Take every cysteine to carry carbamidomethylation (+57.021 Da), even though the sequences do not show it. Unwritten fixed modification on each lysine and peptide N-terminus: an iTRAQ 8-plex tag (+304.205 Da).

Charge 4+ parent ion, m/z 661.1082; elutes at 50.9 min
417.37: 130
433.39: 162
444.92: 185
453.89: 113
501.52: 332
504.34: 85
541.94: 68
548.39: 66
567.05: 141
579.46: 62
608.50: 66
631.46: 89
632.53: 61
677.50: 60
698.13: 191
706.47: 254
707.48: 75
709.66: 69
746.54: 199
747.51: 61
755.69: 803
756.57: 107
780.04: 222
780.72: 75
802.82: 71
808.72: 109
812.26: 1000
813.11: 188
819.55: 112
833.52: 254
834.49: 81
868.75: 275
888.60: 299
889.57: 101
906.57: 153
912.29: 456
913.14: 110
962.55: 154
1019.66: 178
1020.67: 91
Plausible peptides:
  QASDLSLIDKESDDVLER (confidence 99%)
Chemical formula: C98[13C]14H189N29[15N]2O41
Calculated mass: 2640.4068 Da
Bond coverage: 12 of 17
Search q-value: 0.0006
Measured neutral mass: 2640.404 Da
Order not fixed by the main ion series: A2-D4, D14-V15, L16-R18
Fragment assignments:
417.37: 130 <y_3>
433.39: 162 <b_1>
444.92: 185 <?>
453.89: 113 <?>
501.52: 332 <?>
504.34: 85 <b_2 or y_10(3+)>
541.94: 68 <y_11(3+)>
548.39: 66 <?>
567.05: 141 <b_8(2+)>
579.46: 62 <y_12(3+)>
608.50: 66 <y_13(3+)>
631.46: 89 <y_5>
632.53: 61 <?>
677.50: 60 <?>
698.13: 191 <y_9(2+)>
706.47: 254 <b_4>
707.48: 75 <b_4 13C>
709.66: 69 <?>
746.54: 199 <y_6>
747.51: 61 <y_6 13C>
755.69: 803 <y_10(2+)>
756.57: 107 <?>
780.04: 222 <?>
780.72: 75 <?>
802.82: 71 <?>
808.72: 109 <?>
812.26: 1000 <y_11(2+)>
813.11: 188 <?>
819.55: 112 <b_5>
833.52: 254 <y_7>
834.49: 81 <y_7 13C>
868.75: 275 <y_12(2+)>
888.60: 299 <b_6-H2O>
889.57: 101 <?>
906.57: 153 <b_6>
912.29: 456 <y_13(2+)>
913.14: 110 <?>
962.55: 154 <y_8>
1019.66: 178 <b_7>
1020.67: 91 <b_7 13C>

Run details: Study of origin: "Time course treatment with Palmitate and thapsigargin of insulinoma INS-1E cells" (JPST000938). The sample analysed here came from Rattus rattus. Recorded for this sample: material: INS-1E insulinoma cells; strain: INS-1E. Proteins were cut into peptides with trypsin. Recorded with CID fragmentation (instrument: LTQ Orbitrap Velos). Fragment m/z values are accurate only to about 0.5.